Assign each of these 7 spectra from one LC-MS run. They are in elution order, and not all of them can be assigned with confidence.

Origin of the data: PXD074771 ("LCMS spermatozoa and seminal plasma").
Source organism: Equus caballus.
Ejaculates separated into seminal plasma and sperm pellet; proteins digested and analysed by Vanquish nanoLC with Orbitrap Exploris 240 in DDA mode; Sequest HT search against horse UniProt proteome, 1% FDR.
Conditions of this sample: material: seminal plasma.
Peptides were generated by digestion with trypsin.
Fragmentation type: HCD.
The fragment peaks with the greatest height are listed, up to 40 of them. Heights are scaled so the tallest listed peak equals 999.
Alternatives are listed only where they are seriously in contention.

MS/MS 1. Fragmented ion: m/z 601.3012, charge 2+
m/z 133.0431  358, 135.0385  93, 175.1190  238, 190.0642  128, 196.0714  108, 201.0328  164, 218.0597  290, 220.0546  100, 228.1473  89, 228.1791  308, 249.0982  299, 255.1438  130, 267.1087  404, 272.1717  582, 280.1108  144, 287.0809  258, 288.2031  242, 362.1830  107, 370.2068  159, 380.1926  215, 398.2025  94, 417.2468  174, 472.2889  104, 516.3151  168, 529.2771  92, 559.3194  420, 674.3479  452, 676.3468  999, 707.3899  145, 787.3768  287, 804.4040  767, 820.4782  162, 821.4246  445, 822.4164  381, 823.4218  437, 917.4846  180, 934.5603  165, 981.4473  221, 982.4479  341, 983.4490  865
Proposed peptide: GSGT(-h2o)LQC(cam)VELR - leaning, 75%; GS(-h2o)GTLQC(cam)VELR - doubtful, 15%
The fragments leave the site open.
From protein: Kallikrein-1E2 (KLK1E2, Q6H321)
Protein's organism: Equus caballus
Neutral mass: 1200.588 Da
Matched peaks, assuming the first:
133.0431 → imm(C(cam))
175.1190 → y1
267.1087 → b4-H2O
288.2031 → y2
370.2068 → a5
380.1926 → b5-H2O
398.2025 → b5
417.2468 → y3
516.3151 → y4
529.2771 → y9++
676.3468 → y5
787.3768 → y6-NH3
804.4040 → y6
917.4846 → y7

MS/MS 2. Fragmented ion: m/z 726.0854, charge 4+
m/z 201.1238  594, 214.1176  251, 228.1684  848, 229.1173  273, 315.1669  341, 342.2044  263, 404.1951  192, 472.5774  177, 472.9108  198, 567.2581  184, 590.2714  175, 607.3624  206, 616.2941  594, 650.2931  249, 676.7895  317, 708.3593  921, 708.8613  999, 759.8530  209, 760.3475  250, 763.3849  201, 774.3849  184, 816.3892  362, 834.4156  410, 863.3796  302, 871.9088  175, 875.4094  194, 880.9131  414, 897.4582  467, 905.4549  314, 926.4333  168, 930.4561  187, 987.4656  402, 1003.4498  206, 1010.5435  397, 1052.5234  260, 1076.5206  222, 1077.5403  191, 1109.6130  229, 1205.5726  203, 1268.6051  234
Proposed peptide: DTVHHWSWTSDMPLEC(cam)ATHYVGIR picked at isotope +3 - fairly confident, 90%
Mods: carbamidomethylation on C16
From protein: Leukemia inhibitory factor receptor (LIFR, F6WDY0)
Protein's organism: Equus caballus
Neutral mass: 2900.312 Da (M+3 peak)
Matched peaks:
472.5774 → y12+++
472.9108 → y12+++ isotope
590.2714 → b5
607.3624 → y5
676.7895 → b11++
708.3593 → y12++
708.8613 → y12++ isotope
863.3796 → b7
1076.5206 → y9
1205.5726 → y10

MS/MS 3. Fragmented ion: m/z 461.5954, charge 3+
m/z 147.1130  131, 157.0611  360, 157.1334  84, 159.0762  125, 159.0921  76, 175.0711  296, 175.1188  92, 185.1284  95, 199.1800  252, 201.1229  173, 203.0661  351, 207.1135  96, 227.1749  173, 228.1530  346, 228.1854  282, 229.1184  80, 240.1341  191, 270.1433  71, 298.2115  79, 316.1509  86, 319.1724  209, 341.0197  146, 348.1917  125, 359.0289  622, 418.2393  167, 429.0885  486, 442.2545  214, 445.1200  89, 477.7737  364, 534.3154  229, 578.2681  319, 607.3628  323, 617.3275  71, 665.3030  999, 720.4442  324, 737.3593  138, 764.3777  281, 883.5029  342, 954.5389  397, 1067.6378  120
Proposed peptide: SDILAYLK(cam)QFK - leaning, 70%; something else - doubtful, 30%
Neutral mass: 1381.764 Da
Matched peaks:
147.1130 → y1
175.0711 → a2
203.0661 → b2
298.2115 → int(ILA)
316.1509 → b3
348.1917 → int(LAY)
442.2545 → y6++
477.7737 → y7++
534.3154 → y8++
607.3628 → y4
720.4442 → y5
883.5029 → y6
954.5389 → y7

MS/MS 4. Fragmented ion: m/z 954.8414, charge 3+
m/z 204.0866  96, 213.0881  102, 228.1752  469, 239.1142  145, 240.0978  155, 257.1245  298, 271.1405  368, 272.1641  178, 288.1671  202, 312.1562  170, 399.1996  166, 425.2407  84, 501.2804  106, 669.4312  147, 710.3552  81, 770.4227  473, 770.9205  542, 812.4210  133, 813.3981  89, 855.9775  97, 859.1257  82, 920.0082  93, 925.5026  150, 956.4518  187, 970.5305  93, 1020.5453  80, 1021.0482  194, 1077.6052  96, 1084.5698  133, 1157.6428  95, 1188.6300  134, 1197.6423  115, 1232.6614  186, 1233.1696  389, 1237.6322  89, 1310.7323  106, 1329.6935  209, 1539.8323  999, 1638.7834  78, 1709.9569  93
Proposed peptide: AAQQPDVLTTGAGIPIGDK(cam)LNIMTAGPR - doubtful, 30%; AAQQPDVLTTGAGIPIGDKLNIM(cam)TAGPR - doubtful, 5%; something else - leaning, 65%
The fragments leave the site open.
Neutral mass: 2861.502 Da
Matched peaks, assuming the first:
271.1405 → b3
312.1562 → int(PDV)
399.1996 → b4
425.2407 → int(PDVL)
501.2804 → y5
710.3552 → b7
770.4227 → y14++
770.9205 → y14++ isotope
1020.5453 → y20++
1157.6428 → y10
1232.6614 → y24++
1233.1696 → y24++ isotope
1329.6935 → y12
1539.8323 → y14
1709.9569 → y16

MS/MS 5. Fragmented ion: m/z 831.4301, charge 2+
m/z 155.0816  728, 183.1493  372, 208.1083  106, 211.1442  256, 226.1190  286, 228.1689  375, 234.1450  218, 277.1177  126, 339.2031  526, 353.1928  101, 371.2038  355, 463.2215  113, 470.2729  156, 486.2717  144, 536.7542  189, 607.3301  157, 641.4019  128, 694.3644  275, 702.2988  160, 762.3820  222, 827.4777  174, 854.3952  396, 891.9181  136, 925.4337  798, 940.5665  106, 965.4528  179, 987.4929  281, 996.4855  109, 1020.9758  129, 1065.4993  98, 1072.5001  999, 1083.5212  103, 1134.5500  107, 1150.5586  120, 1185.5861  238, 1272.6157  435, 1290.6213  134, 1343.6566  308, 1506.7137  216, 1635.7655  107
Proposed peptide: SNDEYLIWGPLINK - tentative, 60%; something else - tentative, 40%
Neutral mass: 1660.846 Da
Matched peaks:
641.4019 → y6
827.4777 → y7
940.5665 → y8

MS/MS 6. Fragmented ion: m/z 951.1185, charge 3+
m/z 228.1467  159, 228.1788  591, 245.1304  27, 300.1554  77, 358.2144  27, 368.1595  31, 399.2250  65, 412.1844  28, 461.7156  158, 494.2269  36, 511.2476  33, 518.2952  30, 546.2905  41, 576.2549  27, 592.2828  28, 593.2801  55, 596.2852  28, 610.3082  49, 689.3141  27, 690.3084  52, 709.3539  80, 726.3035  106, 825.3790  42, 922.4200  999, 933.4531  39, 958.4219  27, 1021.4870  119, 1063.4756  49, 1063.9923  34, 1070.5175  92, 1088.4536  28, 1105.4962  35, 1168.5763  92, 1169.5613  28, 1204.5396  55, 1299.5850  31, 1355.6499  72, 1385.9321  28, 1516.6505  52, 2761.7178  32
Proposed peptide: GLEVFYP(ox)ELGNVGC(cam)MFVPVC(cam)NNYR picked at isotope +1 - tentative, 45%; GLEVFYPELGNVGC(cam)M(ox)FVPVC(cam)NNYR picked at isotope +1 - tentative, 45%
The fragments leave the site open.
From protein: Phosphatidylethanolamine binding protein 4 (PEBP4, A0A9L0T910)
Protein's organism: Equus caballus
Neutral mass: 2850.334 Da (M+1 peak)
Matched peaks, assuming the first:
300.1554 → b3
399.2250 → b4
461.7156 → y7++
511.2476 → y8++
518.2952 → a5
546.2905 → b5
709.3539 → b6
726.3035 → y5
825.3790 → y6
922.4200 → y7
1021.4870 → y8
1168.5763 → y9
1299.5850 → y10
1516.6505 → y12

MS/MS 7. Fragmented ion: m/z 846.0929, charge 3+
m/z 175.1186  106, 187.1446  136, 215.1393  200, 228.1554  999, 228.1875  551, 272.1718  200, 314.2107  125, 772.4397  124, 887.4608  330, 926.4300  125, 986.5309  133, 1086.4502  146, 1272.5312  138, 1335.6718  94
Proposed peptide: TLVIGGEAC(cam)LWGEYVDATNLTPR picked at isotope +1 - fairly confident, 90%
Mods: carbamidomethylation on C9
From protein: Beta-hexosaminidase (HEXB, F6VE62)
Protein's organism: Equus caballus
Neutral mass: 2535.257 Da (M+1 peak)
Matched peaks:
175.1186 → y1
187.1446 → a2
215.1393 → b2
272.1718 → y2
314.2107 → b3
772.4397 → y7
887.4608 → y8
986.5309 → y9
1335.6718 → y12